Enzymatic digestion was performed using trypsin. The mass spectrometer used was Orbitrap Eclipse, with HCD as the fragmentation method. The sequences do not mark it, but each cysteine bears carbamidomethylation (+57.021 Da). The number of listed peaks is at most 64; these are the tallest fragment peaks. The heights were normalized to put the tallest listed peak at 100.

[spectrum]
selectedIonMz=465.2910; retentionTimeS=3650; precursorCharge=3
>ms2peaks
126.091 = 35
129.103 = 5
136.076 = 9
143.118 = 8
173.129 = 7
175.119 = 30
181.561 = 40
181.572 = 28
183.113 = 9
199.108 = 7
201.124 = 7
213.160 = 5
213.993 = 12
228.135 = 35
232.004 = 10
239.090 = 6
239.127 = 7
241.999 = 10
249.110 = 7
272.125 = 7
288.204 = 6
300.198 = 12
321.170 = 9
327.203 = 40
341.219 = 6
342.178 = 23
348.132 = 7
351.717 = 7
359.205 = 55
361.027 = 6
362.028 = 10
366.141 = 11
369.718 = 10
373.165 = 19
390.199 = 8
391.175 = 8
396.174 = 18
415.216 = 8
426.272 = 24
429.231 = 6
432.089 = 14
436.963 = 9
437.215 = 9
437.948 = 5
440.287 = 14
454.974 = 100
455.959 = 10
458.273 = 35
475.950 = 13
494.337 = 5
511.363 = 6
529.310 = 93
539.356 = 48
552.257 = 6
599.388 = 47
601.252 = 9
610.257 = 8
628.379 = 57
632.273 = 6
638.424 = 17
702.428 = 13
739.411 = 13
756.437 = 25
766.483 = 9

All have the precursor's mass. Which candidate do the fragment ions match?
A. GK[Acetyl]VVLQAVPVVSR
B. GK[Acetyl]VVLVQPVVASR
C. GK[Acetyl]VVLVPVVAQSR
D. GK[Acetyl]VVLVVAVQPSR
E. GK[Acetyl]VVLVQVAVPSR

Answer E: GK[Acetyl]VVLVQVAVPSR.

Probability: 85%
Could also be: [Acetyl]-GKVVLVQVAVPSR (prob. 10%)
Annotated peaks (top candidate): {"126.091": "imm. K(ac)-17", "143.118": "imm. K(ac)", "175.119": "y1", "213.160": "int VL", "228.135": "b2", "327.203": "b3", "341.219": "int LVQ", "342.178": "y3-17", "359.205": "y3", "369.718": "y7-18(2+)", "426.272": "b4", "440.287": "int VLVQ", "458.273": "y4", "511.363": "a5", "529.310": "y5", "539.356": "b5", "628.379": "y6", "638.424": "b6", "739.411": "y7-17", "756.437": "y7", "766.483": "b7"}